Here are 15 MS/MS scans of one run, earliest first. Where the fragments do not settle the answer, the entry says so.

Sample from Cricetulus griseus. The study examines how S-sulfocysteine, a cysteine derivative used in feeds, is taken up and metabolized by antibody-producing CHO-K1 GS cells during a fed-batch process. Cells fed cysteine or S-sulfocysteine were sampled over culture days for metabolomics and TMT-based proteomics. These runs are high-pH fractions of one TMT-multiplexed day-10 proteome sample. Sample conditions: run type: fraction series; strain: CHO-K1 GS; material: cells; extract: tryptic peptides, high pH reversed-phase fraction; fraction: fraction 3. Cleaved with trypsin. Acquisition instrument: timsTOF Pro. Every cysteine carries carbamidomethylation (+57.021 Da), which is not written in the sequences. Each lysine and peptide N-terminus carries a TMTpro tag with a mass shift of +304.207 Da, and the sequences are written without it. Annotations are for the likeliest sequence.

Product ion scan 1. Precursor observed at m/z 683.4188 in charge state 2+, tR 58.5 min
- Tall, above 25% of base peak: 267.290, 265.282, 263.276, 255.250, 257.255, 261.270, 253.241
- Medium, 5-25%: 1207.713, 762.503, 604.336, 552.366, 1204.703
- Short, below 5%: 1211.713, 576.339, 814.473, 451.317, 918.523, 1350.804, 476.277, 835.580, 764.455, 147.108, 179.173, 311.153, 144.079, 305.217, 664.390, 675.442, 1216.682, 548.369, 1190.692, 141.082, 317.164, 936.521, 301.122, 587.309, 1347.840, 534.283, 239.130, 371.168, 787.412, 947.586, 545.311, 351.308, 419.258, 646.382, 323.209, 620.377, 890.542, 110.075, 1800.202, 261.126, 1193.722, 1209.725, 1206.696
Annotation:
- y1 +K, 451.32
- y2 +T, 552.37
- y4 +PI, 762.50
- y6 +GQ, 947.59
- b1 +N, 419.26
- b2 +G, 476.28
- b3 +Q, 604.34
- b5 +PI, 814.47
- b3-NH3, 587.31
- a3, 576.34
Possible peptides:
- NGQPITK 0.60
- anything else 0.40
Neutral mass: 1364.823 Da

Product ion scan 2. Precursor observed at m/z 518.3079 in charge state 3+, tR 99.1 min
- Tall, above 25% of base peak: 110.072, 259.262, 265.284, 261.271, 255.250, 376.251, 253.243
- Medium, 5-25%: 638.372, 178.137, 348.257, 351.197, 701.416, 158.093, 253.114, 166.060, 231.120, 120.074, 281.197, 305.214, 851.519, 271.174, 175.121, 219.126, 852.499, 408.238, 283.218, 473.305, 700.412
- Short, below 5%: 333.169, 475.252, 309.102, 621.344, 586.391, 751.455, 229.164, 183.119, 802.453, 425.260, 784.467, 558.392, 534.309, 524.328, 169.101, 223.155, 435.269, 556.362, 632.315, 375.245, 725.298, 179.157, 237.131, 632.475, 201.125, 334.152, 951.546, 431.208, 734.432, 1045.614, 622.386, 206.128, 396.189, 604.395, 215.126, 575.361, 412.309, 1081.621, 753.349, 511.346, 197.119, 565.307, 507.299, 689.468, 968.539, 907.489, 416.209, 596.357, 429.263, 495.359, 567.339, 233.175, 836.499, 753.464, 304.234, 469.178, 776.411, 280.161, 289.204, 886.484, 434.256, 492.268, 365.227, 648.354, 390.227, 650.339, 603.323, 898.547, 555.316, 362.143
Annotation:
- y1 +R, 175.12
- y3 +HL, 425.26
- y4 +V, 524.33
- y5 +N, 638.37
- y6 +I, 751.46
- y7 +T, 852.50
- b1 +A, 376.25
- b2 +P, 473.31
- b3 +L, 586.39
- b4 +D, 701.42
- b5 +T, 802.45
- y1-NH3, 158.09
- y2-NH3, 271.17
- y3-NH3, 408.24
- y4-NH3, 507.30
- y5-NH3, 621.34
- y6-NH3, 734.43
- a1, 348.26
- a3, 558.39
- imm. H, 110.07
- cleaved tag, 305.21
Possible peptides:
- APLDTINVHLR 0.99
Matched intensity: 33% | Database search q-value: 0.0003 | Neutral mass: 1551.902 Da

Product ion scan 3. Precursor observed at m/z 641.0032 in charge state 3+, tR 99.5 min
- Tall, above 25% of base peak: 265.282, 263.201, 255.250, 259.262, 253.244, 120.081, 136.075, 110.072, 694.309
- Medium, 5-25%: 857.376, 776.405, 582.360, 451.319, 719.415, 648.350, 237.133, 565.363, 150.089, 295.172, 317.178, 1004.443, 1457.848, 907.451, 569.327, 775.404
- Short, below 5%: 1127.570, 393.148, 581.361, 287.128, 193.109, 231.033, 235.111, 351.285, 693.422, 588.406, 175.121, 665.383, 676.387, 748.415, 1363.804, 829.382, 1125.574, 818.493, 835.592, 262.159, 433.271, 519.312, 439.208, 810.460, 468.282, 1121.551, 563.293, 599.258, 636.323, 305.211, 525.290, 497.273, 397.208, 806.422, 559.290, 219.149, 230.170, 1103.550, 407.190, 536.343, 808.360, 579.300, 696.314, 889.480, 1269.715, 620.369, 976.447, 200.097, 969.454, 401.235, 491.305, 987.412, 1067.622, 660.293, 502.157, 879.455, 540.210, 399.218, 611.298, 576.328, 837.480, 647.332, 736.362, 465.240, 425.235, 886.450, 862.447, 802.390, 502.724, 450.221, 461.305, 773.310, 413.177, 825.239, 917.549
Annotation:
- y1 +K, 451.32
- y2 +M, 582.36
- y3 +H, 719.42
- y4 +V, 818.49
- y5 +V, 917.55
- b1 +C, 465.24
- b3 +ND, 694.31
- b4 +Y, 857.38
- b5 +F, 1004.44
- y4-NH3++, 401.24
- b5-NH3, 987.41
- a4, 829.38
- a5, 976.45
- int NDYF, 540.21
- imm. H, 110.07
- imm. F, 120.08
- imm. Y, 136.08
- cleaved tag, 305.21
Possible peptides:
- CNDYFVVHMK 0.95
Matched intensity: 27% | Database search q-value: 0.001 | Neutral mass: 1919.988 Da

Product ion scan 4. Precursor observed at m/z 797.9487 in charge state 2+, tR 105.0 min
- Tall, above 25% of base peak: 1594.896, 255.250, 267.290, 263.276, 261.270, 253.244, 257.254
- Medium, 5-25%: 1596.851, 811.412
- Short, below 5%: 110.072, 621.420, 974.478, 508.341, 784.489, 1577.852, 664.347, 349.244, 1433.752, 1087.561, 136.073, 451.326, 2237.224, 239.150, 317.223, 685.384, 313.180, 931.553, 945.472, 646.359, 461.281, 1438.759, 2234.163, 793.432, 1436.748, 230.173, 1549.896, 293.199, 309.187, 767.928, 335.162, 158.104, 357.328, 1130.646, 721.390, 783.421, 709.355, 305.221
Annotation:
- y2 +GK, 508.34
- y3 +L, 621.42
- y4 +Y, 784.49
- y5 +F, 931.55
- b3 +ETE, 664.35
- b4 +F, 811.41
- b5 +Y, 974.48
- b6 +L, 1087.56
- a4, 783.42
- precursor, 1594.90
- imm. Y, 136.07
Possible peptides:
- ETEFYLGK 0.80
- anything else 0.20
Neutral mass: 1593.883 Da

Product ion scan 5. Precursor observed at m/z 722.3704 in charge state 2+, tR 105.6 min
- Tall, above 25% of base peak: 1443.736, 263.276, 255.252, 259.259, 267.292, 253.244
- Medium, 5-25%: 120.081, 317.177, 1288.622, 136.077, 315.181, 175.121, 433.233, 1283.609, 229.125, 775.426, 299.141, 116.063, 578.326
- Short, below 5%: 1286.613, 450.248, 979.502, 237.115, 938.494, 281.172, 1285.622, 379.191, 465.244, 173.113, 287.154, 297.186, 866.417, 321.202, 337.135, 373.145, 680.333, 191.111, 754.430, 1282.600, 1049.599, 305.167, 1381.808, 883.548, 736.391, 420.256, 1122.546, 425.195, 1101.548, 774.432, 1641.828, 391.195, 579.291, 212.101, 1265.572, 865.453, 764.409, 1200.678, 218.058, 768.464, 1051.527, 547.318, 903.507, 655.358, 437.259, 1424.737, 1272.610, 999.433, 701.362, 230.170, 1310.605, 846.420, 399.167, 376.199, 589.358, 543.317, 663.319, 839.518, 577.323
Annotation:
- y1 +R, 175.12
- y4 +GAF, 450.25
- y5 +E, 579.29
- y6 +T, 680.33
- y7 +W, 866.42
- y8 +I, 979.50
- b1 +C, 465.24
- b2 +I, 578.33
- b3 +W, 764.41
- b4 +T, 865.45
- b6 +EG, 1051.53
- b7 +A, 1122.55
- y3-NH3, 376.20
- y6-NH3, 663.32
- y7-NH3++, 425.20
- precursor, 1443.74
- imm. F, 120.08
Possible peptides:
- CIWTEGAFR 0.90
Matched intensity: 27% | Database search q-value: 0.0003 | Neutral mass: 1442.726 Da

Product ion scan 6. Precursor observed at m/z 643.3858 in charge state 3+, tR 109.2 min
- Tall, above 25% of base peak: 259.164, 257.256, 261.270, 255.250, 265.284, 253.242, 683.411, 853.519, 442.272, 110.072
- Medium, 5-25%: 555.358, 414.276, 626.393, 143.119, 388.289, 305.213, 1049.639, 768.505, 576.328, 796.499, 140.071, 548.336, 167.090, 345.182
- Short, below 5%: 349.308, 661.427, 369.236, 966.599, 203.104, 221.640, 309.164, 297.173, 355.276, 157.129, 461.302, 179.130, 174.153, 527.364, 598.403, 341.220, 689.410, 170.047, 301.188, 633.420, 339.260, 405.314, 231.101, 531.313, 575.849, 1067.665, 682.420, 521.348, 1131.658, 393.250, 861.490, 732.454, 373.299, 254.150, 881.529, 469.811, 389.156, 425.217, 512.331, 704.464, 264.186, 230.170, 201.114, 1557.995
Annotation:
- y2 +D[-18.0106]K, 548.34
- y3 +I, 661.43
- y4 +A, 732.45
- y5 +E, 861.49
- b1 +H, 442.27
- b1++, 221.64
- b2 +L, 555.36
- b3 +A, 626.39
- b4 +G, 683.41
- b5 +L, 796.50
- b6 +G, 853.52
- b7 +L, 966.60
- b8 +T, 1067.67
- y2-NH3, 531.31
- b8-H2O, 1049.64
- a1, 414.28
- a2, 527.36
- a3, 598.40
- a5, 768.51
- int GLGL, 341.22
- imm. H, 110.07
- cleaved tag, 305.21
Possible peptides:
- HLAGLGLTEAID[-18.0106]K 0.90
Matched intensity: 31% | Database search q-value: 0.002 | Neutral mass: 1927.136 Da

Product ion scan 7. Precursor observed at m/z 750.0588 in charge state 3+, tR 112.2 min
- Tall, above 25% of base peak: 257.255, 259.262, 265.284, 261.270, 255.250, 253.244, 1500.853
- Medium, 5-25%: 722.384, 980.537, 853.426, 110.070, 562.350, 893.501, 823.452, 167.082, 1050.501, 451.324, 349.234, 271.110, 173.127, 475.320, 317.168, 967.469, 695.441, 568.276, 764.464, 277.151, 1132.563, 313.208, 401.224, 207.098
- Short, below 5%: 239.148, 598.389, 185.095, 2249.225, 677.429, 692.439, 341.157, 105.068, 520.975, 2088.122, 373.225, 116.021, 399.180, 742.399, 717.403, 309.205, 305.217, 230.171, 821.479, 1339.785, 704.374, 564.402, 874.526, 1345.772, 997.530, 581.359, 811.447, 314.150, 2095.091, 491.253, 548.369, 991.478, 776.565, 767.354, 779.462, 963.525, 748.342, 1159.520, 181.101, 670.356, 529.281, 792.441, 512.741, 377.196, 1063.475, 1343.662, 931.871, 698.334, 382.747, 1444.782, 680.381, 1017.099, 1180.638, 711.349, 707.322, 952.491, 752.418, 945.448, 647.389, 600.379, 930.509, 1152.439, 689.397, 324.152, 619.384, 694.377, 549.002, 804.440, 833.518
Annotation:
- y1 +K, 451.32
- y2 +F, 598.39
- y3 +P, 695.44
- y4 +S[-18.0106], 764.46
- y5 +E, 893.50
- y6 +S, 980.54
- b2 +GI, 475.32
- b3 +S, 562.35
- b4 +C, 722.38
- b5 +M, 853.43
- b6 +N, 967.47
- y2-NH3, 581.36
- y3-H2O, 677.43
- b4-H2O, 704.37
- b7-H2O, 1050.50
- cleaved tag, 305.22
Possible peptides:
- GISCMNTTVSES[-18.0106]PFK 0.35
- anything else 0.65
Neutral mass: 2247.155 Da

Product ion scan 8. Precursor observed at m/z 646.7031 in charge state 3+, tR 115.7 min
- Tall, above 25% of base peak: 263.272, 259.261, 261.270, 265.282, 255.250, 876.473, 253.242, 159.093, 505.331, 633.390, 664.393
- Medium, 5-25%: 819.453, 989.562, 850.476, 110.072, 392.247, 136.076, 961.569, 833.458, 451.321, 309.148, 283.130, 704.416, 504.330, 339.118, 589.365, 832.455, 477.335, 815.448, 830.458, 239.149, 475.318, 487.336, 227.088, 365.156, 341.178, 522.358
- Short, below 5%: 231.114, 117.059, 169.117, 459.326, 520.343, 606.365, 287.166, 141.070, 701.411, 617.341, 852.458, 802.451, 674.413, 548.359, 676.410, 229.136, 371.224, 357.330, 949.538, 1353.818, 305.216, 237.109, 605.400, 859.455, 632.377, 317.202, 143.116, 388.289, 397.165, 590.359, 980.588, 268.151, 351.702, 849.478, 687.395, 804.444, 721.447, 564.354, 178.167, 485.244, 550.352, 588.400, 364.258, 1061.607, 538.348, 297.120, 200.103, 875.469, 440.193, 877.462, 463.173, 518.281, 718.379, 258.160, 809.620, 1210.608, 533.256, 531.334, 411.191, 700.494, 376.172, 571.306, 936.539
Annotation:
- y1 +K, 451.32
- y2 +S, 538.35
- y4 +GS[-18.0106], 664.39
- y5 +W, 850.48
- y6 +V, 949.54
- b1 +S, 392.25
- b2 +I, 505.33
- b3 +Q, 633.39
- b5 +AD, 819.45
- b6 +G, 876.47
- b7 +L, 989.56
- y2-H2O, 520.34
- y3-H2O, 589.37
- y5-H2O, 832.46
- y5-NH3, 833.46
- b4-NH3, 687.40
- b6-NH3, 859.46
- a2, 477.34
- a3, 605.40
- a7, 961.57
- imm. W, 159.09
- cleaved tag, 305.22
Possible peptides:
- SIQADGLVWGS[-18.0106]SK 0.45
- SIQADGLVWGSS[-18.0106]K 0.45
Neutral mass: 1937.087 Da

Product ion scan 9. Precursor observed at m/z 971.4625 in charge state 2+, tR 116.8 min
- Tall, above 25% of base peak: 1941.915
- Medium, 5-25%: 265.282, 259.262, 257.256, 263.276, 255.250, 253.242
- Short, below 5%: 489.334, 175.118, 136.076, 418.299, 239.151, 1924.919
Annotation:
- y1 +R, 175.12
- b1 +L, 418.30
- b2 +A, 489.33
- precursor, 1941.92
- imm. Y, 136.08
Possible peptides:
- LAPYSGCSMGEYFR 0.60
- anything else 0.40
Neutral mass: 1940.910 Da

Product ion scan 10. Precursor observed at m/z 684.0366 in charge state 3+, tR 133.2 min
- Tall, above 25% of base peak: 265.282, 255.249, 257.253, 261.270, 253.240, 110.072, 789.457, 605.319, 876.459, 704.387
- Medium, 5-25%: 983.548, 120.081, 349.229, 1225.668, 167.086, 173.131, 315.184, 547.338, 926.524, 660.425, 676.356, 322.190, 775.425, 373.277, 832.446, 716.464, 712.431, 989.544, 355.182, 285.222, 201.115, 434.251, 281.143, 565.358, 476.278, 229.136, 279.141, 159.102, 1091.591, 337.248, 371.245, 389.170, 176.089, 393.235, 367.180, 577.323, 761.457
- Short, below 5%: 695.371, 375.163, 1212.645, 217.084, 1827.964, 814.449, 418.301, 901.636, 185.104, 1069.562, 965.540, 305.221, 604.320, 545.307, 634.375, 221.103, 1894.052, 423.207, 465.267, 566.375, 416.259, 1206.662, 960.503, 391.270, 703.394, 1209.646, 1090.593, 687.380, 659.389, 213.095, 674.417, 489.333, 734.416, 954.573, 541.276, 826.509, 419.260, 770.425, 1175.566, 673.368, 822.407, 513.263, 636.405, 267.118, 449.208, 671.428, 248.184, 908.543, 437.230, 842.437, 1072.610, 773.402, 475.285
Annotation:
- y3 +QLR, 416.26
- y4 +E, 545.31
- y7 +SLM, 876.46
- y8 +L, 989.54
- y9 +T, 1090.59
- b1 +N, 419.26
- b2 +G, 476.28
- b3 +E, 605.32
- b4 +V, 704.39
- b5 +A, 775.43
- b6 +G, 832.45
- b7 +Q, 960.50
- a3, 577.32
Possible peptides:
- NGEVAGQTLSLMEQLR 0.90
Matched intensity: 13% | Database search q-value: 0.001 | Neutral mass: 2049.088 Da

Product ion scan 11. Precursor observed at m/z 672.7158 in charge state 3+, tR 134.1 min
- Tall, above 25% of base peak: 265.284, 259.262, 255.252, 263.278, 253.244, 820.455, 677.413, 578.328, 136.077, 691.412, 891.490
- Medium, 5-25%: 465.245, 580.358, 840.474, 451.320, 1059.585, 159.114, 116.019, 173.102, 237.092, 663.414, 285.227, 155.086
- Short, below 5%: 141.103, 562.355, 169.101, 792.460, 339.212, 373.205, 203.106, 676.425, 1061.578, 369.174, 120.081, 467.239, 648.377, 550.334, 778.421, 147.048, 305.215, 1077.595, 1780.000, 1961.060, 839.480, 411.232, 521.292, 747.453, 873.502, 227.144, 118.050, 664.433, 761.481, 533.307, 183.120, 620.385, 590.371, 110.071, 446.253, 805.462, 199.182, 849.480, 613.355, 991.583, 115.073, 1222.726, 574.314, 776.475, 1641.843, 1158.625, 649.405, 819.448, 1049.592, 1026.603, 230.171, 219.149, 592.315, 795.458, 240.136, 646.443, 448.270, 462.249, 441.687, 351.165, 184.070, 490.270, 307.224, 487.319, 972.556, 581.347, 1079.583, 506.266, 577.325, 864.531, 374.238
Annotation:
- y1 +K, 451.32
- y2 +E, 580.36
- y3 +P, 677.41
- y3++, 339.21
- y4 +Y, 840.47
- b1 +C, 465.25
- b2 +L, 578.33
- b3 +L, 691.41
- b4 +E, 820.46
- b5 +A, 891.49
- b7 +VS, 1077.60
- y2-H2O, 562.36
- b6-H2O, 972.56
- b7-H2O, 1059.59
- a2, 550.33
- a3, 663.41
- a4, 792.46
- a7, 1049.59
- imm. Y, 136.08
- cleaved tag, 305.22
Possible peptides:
- CLLEAVSVYPEK 0.99
Matched intensity: 41% | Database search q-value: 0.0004 | From protein: Proteasome adapter and scaffold protein ECM29 (Ecpas, A0A9J7JAL6) | Neutral mass: 2015.126 Da

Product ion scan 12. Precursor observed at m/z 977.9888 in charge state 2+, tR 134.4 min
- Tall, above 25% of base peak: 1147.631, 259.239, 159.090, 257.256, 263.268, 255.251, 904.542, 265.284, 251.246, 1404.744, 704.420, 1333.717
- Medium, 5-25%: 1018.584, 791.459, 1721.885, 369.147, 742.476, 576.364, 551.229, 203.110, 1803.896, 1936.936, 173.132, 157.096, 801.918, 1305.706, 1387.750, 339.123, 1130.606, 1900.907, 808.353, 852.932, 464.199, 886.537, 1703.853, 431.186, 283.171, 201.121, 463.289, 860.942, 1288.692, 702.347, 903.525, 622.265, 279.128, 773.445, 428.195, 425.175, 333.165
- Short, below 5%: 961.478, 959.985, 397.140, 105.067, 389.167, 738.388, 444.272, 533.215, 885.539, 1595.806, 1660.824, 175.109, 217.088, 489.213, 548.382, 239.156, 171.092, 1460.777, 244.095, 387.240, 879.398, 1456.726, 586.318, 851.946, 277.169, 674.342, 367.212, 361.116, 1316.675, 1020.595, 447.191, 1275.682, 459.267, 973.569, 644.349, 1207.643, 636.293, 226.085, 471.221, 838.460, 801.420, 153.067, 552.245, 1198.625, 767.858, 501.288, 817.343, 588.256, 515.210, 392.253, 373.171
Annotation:
- y4, 464.20
- y5 +S, 551.23
- y6 +A, 622.27
- y7 +W, 808.35
- b1 +S, 392.25
- b2 +A, 463.29
- b3 +L, 576.36
- b4 +Q, 704.42
- b5 +S, 791.46
- b6 +I, 904.54
- b7 +N, 1018.58
- b8 +E, 1147.63
- b9 +W, 1333.72
- b10 +A, 1404.74
- y5-H2O, 533.22
- b5-H2O, 773.45
- b6-H2O, 886.54
- b8-NH3, 1130.61
- b9-NH3, 1316.68
- b13-NH3, 1703.85
- b14-H2O, 1803.90
- a3, 548.38
- a9, 1305.71
- int NE, 244.10
- imm. W, 159.09
Possible peptides:
- SALQSINEWASQTTD 0.99
Matched intensity: 42% | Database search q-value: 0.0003 | Neutral mass: 1953.963 Da

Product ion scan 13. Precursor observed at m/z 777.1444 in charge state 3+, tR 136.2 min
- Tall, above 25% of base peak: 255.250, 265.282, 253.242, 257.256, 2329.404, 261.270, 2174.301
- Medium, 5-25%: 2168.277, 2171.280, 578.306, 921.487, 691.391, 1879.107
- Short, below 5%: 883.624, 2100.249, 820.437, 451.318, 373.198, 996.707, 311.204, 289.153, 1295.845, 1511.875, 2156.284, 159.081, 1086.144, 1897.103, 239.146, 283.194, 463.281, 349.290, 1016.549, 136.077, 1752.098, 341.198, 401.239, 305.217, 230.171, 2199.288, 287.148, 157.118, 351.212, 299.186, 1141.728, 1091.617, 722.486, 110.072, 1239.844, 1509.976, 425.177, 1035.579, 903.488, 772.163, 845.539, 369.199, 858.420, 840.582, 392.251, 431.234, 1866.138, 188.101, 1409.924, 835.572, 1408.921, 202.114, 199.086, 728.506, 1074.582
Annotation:
- y1 +K, 451.32
- y2 +K, 883.62
- y3 +L, 996.71
- y6 +GEI, 1295.85
- y7 +I, 1408.92
- y8 +T, 1509.98
- y10 +IE, 1752.10
- b1 +S, 392.25
- b2 +A, 463.28
- b3 +D, 578.31
- b4 +I, 691.39
- b5 +E, 820.44
- b6 +T, 921.49
- b12, 1879.11
- b6-H2O, 903.49
- b7-H2O, 1016.55
- precursor, 2329.40
- y7 13C, 1409.92
Possible peptides:
- SADIETIGEILKK 0.90
Matched intensity: 19% | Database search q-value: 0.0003 | From protein: Heterogeneous nuclear ribonucleoprotein K (Hnrnpk, A0A8C2MJP9) | Neutral mass: 2328.411 Da

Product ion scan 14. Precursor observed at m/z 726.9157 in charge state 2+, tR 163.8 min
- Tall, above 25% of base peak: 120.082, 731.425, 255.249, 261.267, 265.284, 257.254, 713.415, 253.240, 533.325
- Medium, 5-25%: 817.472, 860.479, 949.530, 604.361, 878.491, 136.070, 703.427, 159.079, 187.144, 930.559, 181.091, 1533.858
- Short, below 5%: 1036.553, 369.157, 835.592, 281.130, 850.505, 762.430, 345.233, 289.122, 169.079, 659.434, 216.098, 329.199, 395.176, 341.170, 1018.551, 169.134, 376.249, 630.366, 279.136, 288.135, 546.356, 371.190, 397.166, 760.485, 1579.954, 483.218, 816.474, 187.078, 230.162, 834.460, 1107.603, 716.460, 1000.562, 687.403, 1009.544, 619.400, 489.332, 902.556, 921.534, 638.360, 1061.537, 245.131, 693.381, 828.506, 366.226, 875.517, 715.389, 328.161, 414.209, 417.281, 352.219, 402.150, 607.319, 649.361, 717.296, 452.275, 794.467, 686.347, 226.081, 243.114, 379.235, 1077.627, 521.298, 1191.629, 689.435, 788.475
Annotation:
- b2 +LD, 533.33
- b4 +PT, 731.43
- b5 +F, 878.49
- b6 +A, 949.53
- b7 +S, 1036.55
- b8 +A, 1107.60
- b4-H2O, 713.42
- b5-H2O, 860.48
- b7-H2O, 1018.55
- a4, 703.43
- a6, 921.53
- imm. F, 120.08
Possible peptides:
- LDPTFASATLL 0.99
Matched intensity: 40% | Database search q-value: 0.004 | Neutral mass: 1451.817 Da

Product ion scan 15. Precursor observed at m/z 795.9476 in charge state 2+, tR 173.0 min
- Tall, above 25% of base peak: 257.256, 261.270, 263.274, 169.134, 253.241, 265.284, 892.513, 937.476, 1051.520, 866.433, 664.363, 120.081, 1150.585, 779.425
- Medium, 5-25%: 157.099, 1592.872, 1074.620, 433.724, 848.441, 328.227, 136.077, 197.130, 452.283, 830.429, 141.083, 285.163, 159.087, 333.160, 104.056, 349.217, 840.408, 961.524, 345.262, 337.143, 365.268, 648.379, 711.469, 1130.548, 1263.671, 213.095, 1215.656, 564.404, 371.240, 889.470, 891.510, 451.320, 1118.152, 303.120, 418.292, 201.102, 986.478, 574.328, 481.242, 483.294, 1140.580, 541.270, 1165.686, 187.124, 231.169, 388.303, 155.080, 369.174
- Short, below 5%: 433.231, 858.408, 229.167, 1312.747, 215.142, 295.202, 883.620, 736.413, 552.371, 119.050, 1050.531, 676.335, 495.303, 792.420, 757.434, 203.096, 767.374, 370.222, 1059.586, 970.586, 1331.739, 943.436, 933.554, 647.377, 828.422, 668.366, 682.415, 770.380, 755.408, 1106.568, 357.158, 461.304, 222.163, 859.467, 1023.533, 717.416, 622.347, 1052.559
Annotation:
- y2 +VL, 231.17
- y3 +P, 328.23
- b1 +F, 452.28
- b3 +PD, 664.36
- b5 +MA, 866.43
- b6 +A, 937.48
- b7 +N, 1051.52
- b8 +V, 1150.59
- b9 +I, 1263.67
- imm. F, 120.08
Possible peptides:
- FPDMAANVIPVL 0.99
Matched intensity: 17% | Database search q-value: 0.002 | Neutral mass: 1589.881 Da